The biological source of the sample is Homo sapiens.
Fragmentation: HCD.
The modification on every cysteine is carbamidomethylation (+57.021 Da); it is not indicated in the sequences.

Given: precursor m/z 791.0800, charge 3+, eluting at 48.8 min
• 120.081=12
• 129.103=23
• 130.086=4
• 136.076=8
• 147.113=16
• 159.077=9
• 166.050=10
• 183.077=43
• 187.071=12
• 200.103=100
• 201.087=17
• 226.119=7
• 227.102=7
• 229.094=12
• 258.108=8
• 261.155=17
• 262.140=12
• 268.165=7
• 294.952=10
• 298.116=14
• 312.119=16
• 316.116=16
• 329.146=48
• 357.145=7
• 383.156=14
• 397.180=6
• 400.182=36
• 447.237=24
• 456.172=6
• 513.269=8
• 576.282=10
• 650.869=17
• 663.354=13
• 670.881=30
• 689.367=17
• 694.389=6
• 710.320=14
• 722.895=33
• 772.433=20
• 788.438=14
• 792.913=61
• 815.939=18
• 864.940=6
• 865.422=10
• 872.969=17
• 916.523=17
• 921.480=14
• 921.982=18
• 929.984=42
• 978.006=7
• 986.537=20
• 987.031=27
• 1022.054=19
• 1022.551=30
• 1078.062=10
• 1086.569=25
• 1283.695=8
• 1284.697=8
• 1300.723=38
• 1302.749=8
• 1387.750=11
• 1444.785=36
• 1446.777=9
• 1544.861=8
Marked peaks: 916.523 -> y(8) | 1300.723 -> y(12) | 650.869 -> y(12)^2+ | 1387.750 -> y(13) | 694.389 -> y(13)^2+ | 1444.785 -> y(14) | 722.895 -> y(14)^2+ | 772.433 -> y(15)^2+ | 815.939 -> y(16)^2+ | 872.969 -> y(17)^2+ | 929.984 -> y(18)^2+ | 986.537 -> y(19)^2+ | 1022.054 -> y(20)^2+ | 1086.569 -> y(21)^2+ | 200.103 -> b(2) | 329.146 -> b(3) | 400.182 -> b(4) | 513.269 -> b(5) | 1283.695 -> y(12)-NH3 | 921.480 -> y(18)-NH3^2+ | 978.006 -> y(19)-NH3^2+ | 1078.062 -> y(21)-NH3^2+ | 183.077 -> b(2)-NH3 | 312.119 -> b(3)-NH3 | 383.156 -> b(4)-NH3 | 229.094 -> int. NN | 258.108 -> int. QE | 921.982 -> y(18)-NH3^2+ M+1 | 987.031 -> y(19)^2+ M+1 | 1022.551 -> y(20)^2+ M+1 | 1284.697 -> y(12)-NH3 M+1
Candidates:
* AQEAINNSVGSPSSIKLENKGDL (99%)
Mods: none; Elemental formula: C99H167N29O38; Precursor mass error: +6.5 ppm; Backbone bonds with an ion: 11 of 22; Protein: Outer dynein arm-docking complex subunit 4 (ODAD4, Q96NG3); Protein positions: 123-145; Measured neutral mass: 2370.218 Da